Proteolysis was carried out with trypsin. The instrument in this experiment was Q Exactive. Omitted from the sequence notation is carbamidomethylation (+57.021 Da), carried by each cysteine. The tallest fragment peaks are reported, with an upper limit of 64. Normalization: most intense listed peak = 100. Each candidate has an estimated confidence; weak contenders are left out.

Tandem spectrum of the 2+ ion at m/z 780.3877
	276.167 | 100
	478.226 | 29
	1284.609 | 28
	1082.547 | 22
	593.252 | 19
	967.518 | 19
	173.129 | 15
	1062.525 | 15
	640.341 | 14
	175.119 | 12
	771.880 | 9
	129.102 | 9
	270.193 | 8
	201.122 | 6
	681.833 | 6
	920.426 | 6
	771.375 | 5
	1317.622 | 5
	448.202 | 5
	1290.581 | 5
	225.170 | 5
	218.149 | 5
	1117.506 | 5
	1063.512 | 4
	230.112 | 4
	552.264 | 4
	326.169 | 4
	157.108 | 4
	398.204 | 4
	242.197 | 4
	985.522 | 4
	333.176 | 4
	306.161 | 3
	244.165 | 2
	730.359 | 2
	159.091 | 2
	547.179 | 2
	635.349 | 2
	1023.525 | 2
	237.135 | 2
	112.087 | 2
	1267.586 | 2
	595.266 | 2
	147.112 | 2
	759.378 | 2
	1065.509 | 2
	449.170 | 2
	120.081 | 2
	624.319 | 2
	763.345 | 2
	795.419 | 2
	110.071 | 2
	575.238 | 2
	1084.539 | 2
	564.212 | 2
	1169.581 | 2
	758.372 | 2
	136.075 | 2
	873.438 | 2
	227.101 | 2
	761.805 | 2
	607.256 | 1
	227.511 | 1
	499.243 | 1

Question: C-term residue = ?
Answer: R, arginine.

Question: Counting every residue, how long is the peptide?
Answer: Length: 14 residues.

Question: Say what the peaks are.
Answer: immonium R-NH3 112.087 | y(1)-H2O 157.108 | y(1) 175.119 | a(2) 242.197 | b(2) 270.193 | y(2) 276.167 | y(4) 478.226 | y(5)-H2O 575.238 | y(5) 593.252 | b(6) 640.341 | prec-H2O 2+ 771.375 | prec-NH3 2+ 771.880 | y(8) 920.426 | b(9) 967.518 | b(10) 1082.547 | b(11) 1169.581 | b(12)-NH3 1267.586 | b(12) 1284.609 | y(12) 1290.581

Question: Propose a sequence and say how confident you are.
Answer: RIPGTDIVDN[+0.9840]SDTR, very strong

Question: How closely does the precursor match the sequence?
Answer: The expected m/z is 780.3866, making the error +1.4 ppm.

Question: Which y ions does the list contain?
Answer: y1, y2, y4, y5, y8 and y12.